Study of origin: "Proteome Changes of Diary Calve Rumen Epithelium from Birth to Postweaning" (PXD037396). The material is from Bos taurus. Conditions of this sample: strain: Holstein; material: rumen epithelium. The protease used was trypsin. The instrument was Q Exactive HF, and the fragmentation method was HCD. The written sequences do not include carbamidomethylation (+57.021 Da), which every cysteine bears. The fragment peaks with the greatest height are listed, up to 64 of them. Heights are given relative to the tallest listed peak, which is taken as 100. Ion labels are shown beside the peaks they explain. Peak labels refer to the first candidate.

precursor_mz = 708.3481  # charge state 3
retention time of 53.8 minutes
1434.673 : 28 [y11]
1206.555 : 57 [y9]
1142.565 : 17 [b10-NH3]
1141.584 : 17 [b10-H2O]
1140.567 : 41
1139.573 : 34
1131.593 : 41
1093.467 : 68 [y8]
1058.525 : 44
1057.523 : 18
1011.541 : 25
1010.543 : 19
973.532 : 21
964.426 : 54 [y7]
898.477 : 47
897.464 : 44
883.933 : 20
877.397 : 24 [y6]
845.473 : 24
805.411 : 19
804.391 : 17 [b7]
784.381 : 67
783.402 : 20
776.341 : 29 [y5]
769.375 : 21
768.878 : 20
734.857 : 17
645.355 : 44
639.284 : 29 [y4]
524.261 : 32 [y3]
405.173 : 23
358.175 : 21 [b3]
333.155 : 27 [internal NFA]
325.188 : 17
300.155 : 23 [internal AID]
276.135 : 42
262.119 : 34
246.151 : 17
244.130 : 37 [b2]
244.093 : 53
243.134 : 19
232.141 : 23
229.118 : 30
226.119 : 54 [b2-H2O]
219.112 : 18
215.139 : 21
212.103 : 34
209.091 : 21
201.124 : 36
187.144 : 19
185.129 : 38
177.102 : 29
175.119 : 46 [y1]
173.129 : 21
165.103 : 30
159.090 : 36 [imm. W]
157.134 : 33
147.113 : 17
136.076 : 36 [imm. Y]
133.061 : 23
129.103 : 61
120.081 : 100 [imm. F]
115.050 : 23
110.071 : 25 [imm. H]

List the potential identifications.
DKNFAIDIIESTHDYWR (0.99)